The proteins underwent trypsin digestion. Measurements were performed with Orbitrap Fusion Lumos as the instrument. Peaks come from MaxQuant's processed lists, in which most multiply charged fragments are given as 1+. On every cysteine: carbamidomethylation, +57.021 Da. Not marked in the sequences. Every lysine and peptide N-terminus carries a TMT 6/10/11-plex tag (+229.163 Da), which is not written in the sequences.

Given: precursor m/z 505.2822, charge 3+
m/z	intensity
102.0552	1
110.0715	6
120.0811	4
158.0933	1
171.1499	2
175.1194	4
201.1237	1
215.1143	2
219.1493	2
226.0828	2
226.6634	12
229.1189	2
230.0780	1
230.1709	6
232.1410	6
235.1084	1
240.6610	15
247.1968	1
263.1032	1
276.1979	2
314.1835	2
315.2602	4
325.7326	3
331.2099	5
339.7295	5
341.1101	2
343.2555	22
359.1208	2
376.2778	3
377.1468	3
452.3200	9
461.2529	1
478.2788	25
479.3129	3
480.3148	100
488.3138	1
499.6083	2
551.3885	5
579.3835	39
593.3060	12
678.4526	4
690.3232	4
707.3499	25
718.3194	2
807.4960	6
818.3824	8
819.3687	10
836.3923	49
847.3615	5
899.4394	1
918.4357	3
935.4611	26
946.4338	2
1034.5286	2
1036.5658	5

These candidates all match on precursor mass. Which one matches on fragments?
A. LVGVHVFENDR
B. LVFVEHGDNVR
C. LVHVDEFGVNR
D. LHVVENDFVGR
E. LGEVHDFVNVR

The peptide is LHVVENDFVGR (D). Looking at matched b and y ions, we get 2 for A, 2 for B, 7 for C, 17 for D and 2 for E.

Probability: 99%
Assignments: b2 = 480.3148, y7 = 836.3923, b3 = 579.3835, y8 = 935.4611, y4 = 478.2788, y6 = 707.3499, b1 = 343.2555, b2^2 = 240.6610, y5 = 593.3060, y7-17 = 819.3687, a2 = 452.3200, y7-18 = 818.3824, H immonium = 110.0715, intact tag = 230.1709, y2 = 232.1410, b5 = 807.4960, y3 = 331.2099, a3 = 551.3885, b4^2 = 339.7295, b7 = 1036.5658, a1 = 315.2602, b4 = 678.4526, F immonium = 120.0811, y1 = 175.1194, y6-17 = 690.3232, internal-NDF = 377.1468, y8-17 = 918.4357, internal-END-18 = 341.1101, y9 = 1034.5286, internal-END = 359.1208, y3-17 = 314.1835, internal-VE = 229.1189, precursor-17^3 = 499.6083, y2-17 = 215.1143, internal-ND = 230.0780, y1-17 = 158.0933, internal-VE-28 = 201.1237, y4-17 = 461.2529, internal-DF = 263.1032, internal-DF-28 = 235.1084, E immonium = 102.0552